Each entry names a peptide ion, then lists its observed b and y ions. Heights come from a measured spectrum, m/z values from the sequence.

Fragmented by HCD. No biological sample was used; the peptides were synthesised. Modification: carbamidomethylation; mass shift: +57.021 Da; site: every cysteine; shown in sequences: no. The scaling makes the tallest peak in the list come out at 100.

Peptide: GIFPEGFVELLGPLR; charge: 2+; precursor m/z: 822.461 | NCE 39
171.113 19 b2
175.119 29 y1
318.181 3 b3
385.256 14 y3
442.277 59 y4
555.361 37 y5
668.445 54 y6
797.488 60 y7
896.556 59 y8
1043.625 22 y9
1100.646 100 y10
1229.689 52 y11
1326.742 77 y12

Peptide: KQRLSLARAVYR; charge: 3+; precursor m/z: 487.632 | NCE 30
175.119 100 y1
257.161 6 b2
338.182 12 y2
424.759 7 y7++
437.251 8 y3
468.275 26 y8++
477.304 48 b8++
508.288 59 y4
524.817 38 y9++
562.357 13 b10++
602.867 10 y10++
643.888 68 b11++
797.499 11 b7

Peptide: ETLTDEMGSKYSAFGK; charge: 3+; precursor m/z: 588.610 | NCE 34
147.113 100 y1
204.134 50 y2
231.098 18 b2
351.203 26 y3
422.240 10 y4
472.745 17 y9++
509.272 24 y5
538.266 52 y10++
602.787 33 y11++
660.300 73 y12++
672.335 51 y6
710.824 97 y13++
767.366 24 y14++
800.430 21 y7
887.462 17 y8
944.484 64 y9
1075.524 23 y10
1204.567 10 y11
1319.594 11 y12

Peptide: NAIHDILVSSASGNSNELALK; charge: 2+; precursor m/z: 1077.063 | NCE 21
147.113 2 y1
260.197 13 y2
299.171 7 b3
331.234 15 y3
436.230 22 b4
444.318 11 y4
551.257 28 b5
573.361 4 y5
664.341 60 b6
687.404 5 y6
774.436 7 y7
777.425 56 b7
855.408 8 b17++
859.452 6 y17++
876.494 88 b8
888.479 7 y8
911.950 6 b18++
927.981 61 y18++
945.500 34 y9
947.469 18 b19++
963.526 26 b9
984.523 13 y19++
1004.011 28 b20++
1020.042 5 y20++
1032.532 53 y10
1050.558 7 b10
1103.569 47 y11
1121.595 10 b11
1190.601 42 y12
1208.627 18 b12
1277.633 100 y13
1376.702 44 y14
1379.691 5 b14
1489.786 44 y15
1602.870 13 y16
1717.897 15 y17
1822.893 7 b18
1854.956 7 y18
1893.930 7 b19